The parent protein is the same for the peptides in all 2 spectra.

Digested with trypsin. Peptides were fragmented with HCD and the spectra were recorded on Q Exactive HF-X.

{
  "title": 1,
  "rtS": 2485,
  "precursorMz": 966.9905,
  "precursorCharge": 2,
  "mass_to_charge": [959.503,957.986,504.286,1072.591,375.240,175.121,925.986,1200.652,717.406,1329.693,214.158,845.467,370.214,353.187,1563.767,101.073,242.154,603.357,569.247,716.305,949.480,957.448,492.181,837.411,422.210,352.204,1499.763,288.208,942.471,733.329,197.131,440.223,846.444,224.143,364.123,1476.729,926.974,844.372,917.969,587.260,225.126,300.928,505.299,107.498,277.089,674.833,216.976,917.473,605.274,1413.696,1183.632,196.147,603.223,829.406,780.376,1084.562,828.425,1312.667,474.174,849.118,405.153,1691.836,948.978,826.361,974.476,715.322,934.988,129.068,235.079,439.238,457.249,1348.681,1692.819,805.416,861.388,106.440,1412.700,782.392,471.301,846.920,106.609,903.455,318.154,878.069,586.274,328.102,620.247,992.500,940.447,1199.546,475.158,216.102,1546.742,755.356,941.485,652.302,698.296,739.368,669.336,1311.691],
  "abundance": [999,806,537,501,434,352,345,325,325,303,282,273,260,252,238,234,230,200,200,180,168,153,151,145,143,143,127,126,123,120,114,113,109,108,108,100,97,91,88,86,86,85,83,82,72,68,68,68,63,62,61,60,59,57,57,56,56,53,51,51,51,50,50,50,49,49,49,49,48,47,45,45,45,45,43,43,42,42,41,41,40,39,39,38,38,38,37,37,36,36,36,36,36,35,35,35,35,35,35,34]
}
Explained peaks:
mz,ion
175.12,y(1)
288.21,y(2)
375.24,y(3)
504.29,y(4)
603.36,y(5)
717.41,y(6)
845.47,y(7)
959.50,y(8)
1072.59,y(9)
1200.65,y(10)
1329.69,y(11)
1476.73,y(12)
1563.77,y(13)
782.39,y(13) 2+
1691.84,y(14)
242.15,b(2)
370.21,b(3)
457.25,b(4)
733.33,b(6)
861.39,b(7)
974.48,b(8)
941.49,y(8)-H2O
942.47,y(8)-NH3
1183.63,y(10)-NH3
1311.69,y(11)-H2O
1312.67,y(11)-NH3
1499.76,y(13)-CH4SO
1546.74,y(13)-NH3
837.41,y(14)-H2O 2+
224.14,b(2)-H2O
225.13,b(2)-NH3
352.20,b(3)-H2O
353.19,b(3)-NH3
439.24,b(4)-H2O
440.22,b(4)-NH3
586.27,b(5)-H2O
587.26,b(5)-NH3
715.32,b(6)-H2O
716.31,b(6)-NH3
957.45,b(8)-NH3
1199.55,b(10)-NH3
101.07,a(1)
214.16,a(2)
934.99,parent-CH4SO 2+
957.99,parent-H2O 2+
216.10,internal-QS
235.08,internal-SM[Oxidation]
277.09,internal-M[Oxidation]E
364.12,internal-SM[Oxidation]E
405.15,internal-M[Oxidation]EQ
492.18,internal-QSM[Oxidation]E
Proposed peptide: QLQSM[Oxidation]EQINQNVESLR - almost certain

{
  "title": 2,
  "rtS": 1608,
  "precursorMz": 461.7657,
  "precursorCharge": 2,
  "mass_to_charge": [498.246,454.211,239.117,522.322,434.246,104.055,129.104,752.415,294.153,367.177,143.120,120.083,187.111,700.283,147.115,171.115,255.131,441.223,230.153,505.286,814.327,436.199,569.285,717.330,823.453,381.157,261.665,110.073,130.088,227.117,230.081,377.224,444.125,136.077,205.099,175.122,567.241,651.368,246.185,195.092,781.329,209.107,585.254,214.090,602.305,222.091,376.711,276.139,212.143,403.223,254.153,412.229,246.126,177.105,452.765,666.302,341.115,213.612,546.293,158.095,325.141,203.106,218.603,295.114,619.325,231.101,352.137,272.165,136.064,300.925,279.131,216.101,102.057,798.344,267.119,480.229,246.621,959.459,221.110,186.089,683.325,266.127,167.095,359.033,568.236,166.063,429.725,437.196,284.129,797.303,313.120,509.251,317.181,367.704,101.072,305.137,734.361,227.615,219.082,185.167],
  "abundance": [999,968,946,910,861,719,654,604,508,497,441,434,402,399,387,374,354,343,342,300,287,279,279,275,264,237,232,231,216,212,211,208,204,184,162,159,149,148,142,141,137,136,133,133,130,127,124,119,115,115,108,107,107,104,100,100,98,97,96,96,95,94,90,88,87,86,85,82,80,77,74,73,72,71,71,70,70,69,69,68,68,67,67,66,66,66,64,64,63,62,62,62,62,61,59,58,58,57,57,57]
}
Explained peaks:
mz,ion
175.12,y(1)
522.32,y(4)
261.67,y(4) 2+
651.37,y(5)
752.42,y(6)
376.71,y(6) 2+
823.45,y(7)
412.23,y(7) 2+
171.12,b(2)
272.17,b(3)
158.10,y(1)-NH3
317.18,y(5)-H2O 2+
367.70,y(6)-H2O 2+
403.22,y(7)-H2O 2+
254.15,b(3)-H2O
143.12,a(2)
452.77,parent-H2O 2+
102.06,imm E
110.07,imm H
Proposed peptide: VATEPHLR - almost certain
Probably co-isolated: THQSMDNAGFM[Oxidation]K (3+, m/z 461.54): y(1) 147.12, b(2) 239.12, y(2) 294.15, b(3) 367.18, y(3) 441.22, b(4) 454.21, y(4) 498.25, y(5) 569.29, b(5) 585.25, y(6) 683.33, b(6) 700.28, b(7) 814.33

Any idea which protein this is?
Tyrosine--tRNA ligase (tyrS, A0A1D2LXI2, Brochothrix thermosphacta).

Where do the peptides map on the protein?
QLQSMEQINQNVESLR (87-102), VATEPHLR (285-292).

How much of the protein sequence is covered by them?
Of the 420 residues in the protein, the peptides cover 24, or 6%.